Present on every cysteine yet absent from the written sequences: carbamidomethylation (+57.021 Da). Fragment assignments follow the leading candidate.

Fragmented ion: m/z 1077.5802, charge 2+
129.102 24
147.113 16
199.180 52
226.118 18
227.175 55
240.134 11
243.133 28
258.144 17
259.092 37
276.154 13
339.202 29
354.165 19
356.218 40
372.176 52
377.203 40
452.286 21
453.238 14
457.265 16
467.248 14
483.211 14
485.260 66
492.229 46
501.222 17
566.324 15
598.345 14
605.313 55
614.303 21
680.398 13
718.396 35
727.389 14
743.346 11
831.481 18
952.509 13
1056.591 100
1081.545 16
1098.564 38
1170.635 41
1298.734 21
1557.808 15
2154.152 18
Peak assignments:
m/z 129.102: y1-H2O
m/z 147.113: y1
m/z 199.180: a2
m/z 226.118: int PQ
m/z 227.175: b2
m/z 243.133: int LE
m/z 258.144: y2-H2O
m/z 259.092: int EE
m/z 276.154: y2
m/z 339.202: int PQL
m/z 354.165: int LEE-H2O
m/z 356.218: b3
m/z 372.176: int LEE
m/z 377.203: y3
m/z 452.286: int PQLI
m/z 457.265: a4
m/z 467.248: b4-H2O
m/z 485.260: b4
m/z 492.229: y4
m/z 501.222: int EEIE
m/z 598.345: b5
m/z 605.313: y5
m/z 680.398: int PQLIID
m/z 718.396: y6
m/z 727.389: b6
m/z 831.481: y7
m/z 1056.591: y9
m/z 1081.545: b9-NH3
m/z 1098.564: b9
m/z 1170.635: y10
m/z 1298.734: y11
m/z 2154.152: precursor
Rank 1: LLEEIEEKNPQLIIDTEK
ID confidence: firm, 99%
Other contenders: none in contention
Precursor error: -0.4 ppm | Precursor neutral mass: 2153.146 Da

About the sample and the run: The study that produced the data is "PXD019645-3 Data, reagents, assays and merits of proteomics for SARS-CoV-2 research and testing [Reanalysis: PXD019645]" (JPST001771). The study provides deep proteomes of cell line models used in SARS-CoV-2 research (Calu-3, Caco-2, ACE2-transfected A549, Vero E6) and follows proteome changes upon SARS-CoV-2 infection of Vero E6 cells. It also builds spectral libraries for DIA and PRM assays of viral proteins. Experimental condition: material: cells. Digestion was done with trypsin. MS used: Orbitrap Fusion Lumos.